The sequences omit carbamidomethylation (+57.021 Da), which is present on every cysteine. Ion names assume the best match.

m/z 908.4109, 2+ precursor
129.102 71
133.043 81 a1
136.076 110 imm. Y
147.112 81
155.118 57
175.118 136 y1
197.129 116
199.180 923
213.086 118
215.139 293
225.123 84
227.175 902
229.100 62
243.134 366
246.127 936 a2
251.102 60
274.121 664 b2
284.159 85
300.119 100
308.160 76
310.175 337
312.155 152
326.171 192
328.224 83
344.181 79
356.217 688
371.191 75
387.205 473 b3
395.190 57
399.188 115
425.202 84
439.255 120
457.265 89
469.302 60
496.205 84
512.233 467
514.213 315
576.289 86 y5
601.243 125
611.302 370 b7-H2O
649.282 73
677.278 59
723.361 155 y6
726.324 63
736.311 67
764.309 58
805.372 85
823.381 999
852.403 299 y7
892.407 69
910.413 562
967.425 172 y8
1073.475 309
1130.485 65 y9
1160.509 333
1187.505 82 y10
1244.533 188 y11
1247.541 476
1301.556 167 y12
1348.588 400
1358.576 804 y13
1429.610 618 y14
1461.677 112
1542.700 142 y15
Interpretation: CLLAGGGGYDEFCAAVR
Match confidence: 0.99
Runners-up: none close
Mods: only the fixed ones
Molecular formula: C77H118N22O25S2
Calculated mass: 1814.8080 Da
Precursor error: -0.4 ppm
Intensity explained: 35%
Bond coverage: 12 of 16
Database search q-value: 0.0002
Observed mass: 1814.807 Da
Looks chimeric with: LLELTSSYSPDVSDYK, 2+, precursor 908.95. Ions: 147.112 [y1], 227.175 [b2], 310.175 [y2], 356.217 [b3], 425.202 [y3], 469.302 [b4], 512.233 [y4], 726.324 [y6], 823.381 [y7], 910.413 [y8], 1073.475 [y9], 1160.509 [y10], 1247.541 [y11], 1348.588 [y12], 1461.677 [y13]

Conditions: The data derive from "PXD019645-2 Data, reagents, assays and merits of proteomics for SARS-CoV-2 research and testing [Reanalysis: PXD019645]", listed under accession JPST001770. Digested with trypsin. Spectra were acquired on Orbitrap Fusion Lumos.